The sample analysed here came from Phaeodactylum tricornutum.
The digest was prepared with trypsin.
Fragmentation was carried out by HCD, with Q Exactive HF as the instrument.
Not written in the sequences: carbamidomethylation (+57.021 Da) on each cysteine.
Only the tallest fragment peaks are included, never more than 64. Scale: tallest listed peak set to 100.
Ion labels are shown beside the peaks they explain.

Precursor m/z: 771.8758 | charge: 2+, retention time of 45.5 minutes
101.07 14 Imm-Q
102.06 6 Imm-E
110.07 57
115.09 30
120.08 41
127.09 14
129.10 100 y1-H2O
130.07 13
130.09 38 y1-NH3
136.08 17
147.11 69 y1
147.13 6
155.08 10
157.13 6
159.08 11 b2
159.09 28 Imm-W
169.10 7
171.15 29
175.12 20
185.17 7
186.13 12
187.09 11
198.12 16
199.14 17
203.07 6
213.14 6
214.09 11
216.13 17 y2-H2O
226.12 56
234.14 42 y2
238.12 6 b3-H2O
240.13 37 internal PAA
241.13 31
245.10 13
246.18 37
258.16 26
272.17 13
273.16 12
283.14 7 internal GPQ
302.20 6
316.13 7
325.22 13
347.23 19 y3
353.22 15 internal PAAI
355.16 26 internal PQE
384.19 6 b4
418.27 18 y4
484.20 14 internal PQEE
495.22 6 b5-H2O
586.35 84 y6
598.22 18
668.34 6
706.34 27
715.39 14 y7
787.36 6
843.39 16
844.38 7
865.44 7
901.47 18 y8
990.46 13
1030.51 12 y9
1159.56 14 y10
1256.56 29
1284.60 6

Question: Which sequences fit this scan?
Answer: TGPQEEWEPAAISK
Probability correct: 99%

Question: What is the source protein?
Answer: GYF domain-containing protein (PTTT1_LOCUS45594, A0A8J9SV53), residues 976 to 989.

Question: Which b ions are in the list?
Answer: b2 and b4.

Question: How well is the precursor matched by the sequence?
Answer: That is an error of +0.6 ppm, since the calculated m/z is 771.8754.

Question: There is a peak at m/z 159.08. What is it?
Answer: m/z 159.08 is b2: the first 2 residues (TG), charge 1+.